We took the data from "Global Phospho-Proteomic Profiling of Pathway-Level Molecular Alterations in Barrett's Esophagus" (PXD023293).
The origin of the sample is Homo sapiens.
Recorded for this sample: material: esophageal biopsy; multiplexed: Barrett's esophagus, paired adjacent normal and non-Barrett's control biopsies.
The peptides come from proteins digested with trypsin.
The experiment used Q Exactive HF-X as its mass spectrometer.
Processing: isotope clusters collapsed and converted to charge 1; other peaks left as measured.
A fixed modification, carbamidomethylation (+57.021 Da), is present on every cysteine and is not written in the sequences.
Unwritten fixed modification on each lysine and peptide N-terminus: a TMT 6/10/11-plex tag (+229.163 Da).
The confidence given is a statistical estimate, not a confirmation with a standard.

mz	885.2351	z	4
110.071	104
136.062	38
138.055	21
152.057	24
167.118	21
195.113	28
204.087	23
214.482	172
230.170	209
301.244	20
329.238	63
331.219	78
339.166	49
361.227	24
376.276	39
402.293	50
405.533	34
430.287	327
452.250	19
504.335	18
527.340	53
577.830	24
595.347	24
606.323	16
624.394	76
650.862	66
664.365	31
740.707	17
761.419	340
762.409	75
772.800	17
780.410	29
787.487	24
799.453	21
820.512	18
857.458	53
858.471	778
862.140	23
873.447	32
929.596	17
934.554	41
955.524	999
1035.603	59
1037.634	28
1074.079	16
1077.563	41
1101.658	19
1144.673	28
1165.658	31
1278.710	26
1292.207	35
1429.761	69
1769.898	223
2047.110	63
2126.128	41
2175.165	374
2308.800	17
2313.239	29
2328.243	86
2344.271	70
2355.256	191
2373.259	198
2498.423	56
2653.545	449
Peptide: TVPPPVNTHQEQ(+0.98)MKQPTPLPPPCQK 0.80; else TVPPPVNTHQEQMKQ(+0.98)PTPLPPPCQK 0.15
Observed mass: 3536.911 Da
Interpreted peaks for the first candidate:
110.071	104 = imm H
136.062	38 = n/a
138.055	21 = n/a
152.057	24 = n/a
167.118	21 = int PP-CO
195.113	28 = int PP
204.087	23 = n/a
214.482	172 = n/a
230.170	209 = whole tag
301.244	20 = n/a
329.238	63 = n/a
331.219	78 = b1
339.166	49 = n/a
361.227	24 = n/a
376.276	39 = y1
402.293	50 = a2
405.533	34 = n/a
430.287	327 = b2
452.250	19 = n/a
504.335	18 = y2
527.340	53 = b3
577.830	24 = b9-H2O²⁺
595.347	24 = n/a
606.323	16 = int PPPVNT
624.394	76 = b4
650.862	66 = b10²⁺
664.365	31 = y3
740.707	17 = n/a
761.419	340 = y4
762.409	75 = n/a
772.800	17 = n/a
780.410	29 = n/a
787.487	24 = n/a
799.453	21 = n/a
820.512	18 = b6
857.458	53 = n/a
858.471	778 = y5
862.140	23 = n/a
873.447	32 = n/a
929.596	17 = n/a
934.554	41 = b7
955.524	999 = y6
1035.603	59 = b8
1037.634	28 = n/a
1074.079	16 = n/a
1077.563	41 = n/a
1101.658	19 = n/a
1144.673	28 = n/a
1165.658	31 = y8
1278.710	26 = n/a
1292.207	35 = b19²⁺
1429.761	69 = b11
1769.898	223 = n/a
2047.110	63 = b14
2126.128	41 = n/a
2175.165	374 = b15
2308.800	17 = n/a
2313.239	29 = n/a
2328.243	86 = n/a
2344.271	70 = n/a
2355.256	191 = b17-H2O
2373.259	198 = b17
2498.423	56 = n/a
2653.545	449 = n/a